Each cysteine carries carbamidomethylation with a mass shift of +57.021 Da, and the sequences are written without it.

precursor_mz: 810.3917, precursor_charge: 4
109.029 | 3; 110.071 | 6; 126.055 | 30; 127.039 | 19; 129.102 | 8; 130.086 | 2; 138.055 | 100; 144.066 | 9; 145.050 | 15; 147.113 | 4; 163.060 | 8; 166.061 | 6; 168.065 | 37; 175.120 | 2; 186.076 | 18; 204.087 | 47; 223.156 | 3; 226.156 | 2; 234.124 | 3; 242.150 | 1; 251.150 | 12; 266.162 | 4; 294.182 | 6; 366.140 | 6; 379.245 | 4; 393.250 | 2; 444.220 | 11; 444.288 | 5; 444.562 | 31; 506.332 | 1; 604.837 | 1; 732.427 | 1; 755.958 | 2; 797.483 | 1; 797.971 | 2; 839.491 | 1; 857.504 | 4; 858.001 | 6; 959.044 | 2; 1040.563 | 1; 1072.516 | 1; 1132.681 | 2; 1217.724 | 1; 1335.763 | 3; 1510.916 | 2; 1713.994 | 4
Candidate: IHKPNKTSVLVFK with an N-glycan of about 1728 Da, composition not settled
How sure: 90%
Measured neutral mass: 3237.538 Da
Annotated peaks: H immonium 110.071, y1-H2O 129.102, y1-NH3 130.086, oxonium HexNAc fragment 138.055, oxonium HexNAc fragment 144.066, y1 147.113, oxonium HexNAc-2H2O 168.065, oxonium HexNAc-H2O 186.076, oxonium HexNAc 204.087, a2 223.156, KP internal 226.156, b2 251.150, HK internal 266.162, y2 294.182, oxonium HexHexNAc 366.140, b3 379.245, y3 393.250, y4 506.332, Y0^2 755.958, Y1^2 857.504, Y1^2 M+1 858.001, Y2^2 959.044, y10 1132.681, b11 1217.724, Y0 1510.916, Y1 1713.994

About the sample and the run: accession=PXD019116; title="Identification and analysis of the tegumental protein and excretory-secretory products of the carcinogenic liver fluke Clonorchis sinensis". The study covers Rattus norvegicus and Clonorchis sinensis. Sample conditions: time: adult stage. Cleaved with trypsin. Instrument used: LTQ Orbitrap Elite.